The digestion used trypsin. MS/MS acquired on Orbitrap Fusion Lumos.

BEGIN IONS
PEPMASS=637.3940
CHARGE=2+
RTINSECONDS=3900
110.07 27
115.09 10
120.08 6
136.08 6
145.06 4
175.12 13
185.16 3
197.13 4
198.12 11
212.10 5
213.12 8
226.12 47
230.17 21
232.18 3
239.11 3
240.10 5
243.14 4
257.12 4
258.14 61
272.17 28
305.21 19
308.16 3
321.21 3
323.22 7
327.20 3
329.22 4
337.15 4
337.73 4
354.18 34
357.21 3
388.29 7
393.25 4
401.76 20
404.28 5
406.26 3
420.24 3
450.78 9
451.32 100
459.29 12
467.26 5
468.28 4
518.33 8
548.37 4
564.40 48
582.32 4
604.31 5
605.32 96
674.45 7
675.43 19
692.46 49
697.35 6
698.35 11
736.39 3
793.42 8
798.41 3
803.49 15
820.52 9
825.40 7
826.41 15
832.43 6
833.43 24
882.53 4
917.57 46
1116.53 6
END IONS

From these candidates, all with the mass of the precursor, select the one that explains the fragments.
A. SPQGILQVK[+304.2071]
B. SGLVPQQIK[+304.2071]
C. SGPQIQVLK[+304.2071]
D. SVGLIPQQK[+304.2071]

Choice B, SGLVPQQIK[+304.2071]. Ion types: b and y; matched: 1 for A, 10 for B, 3 for C and 4 for D.

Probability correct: 0.99
Labelled peaks: b(2) = 145.06 | internal-VP = 197.13 | internal-PQ-28 = 198.12 | internal-PQ = 226.12 | internal-QQ = 257.12 | b(3) = 258.14 | intact tag = 305.21 | a(4) = 329.22 | internal-PQQ = 354.18 | b(4) = 357.21 | y(5)-17^2 = 450.78 | y(1) = 451.32 | y(5)^2 = 459.29 | internal-PQQI = 467.26 | y(2) = 564.40 | b(6) = 582.32 | y(3)-18 = 674.45 | y(3)-17 = 675.43 | y(3) = 692.46 | y(4)-17 = 803.49 | y(4) = 820.52 | y(5) = 917.57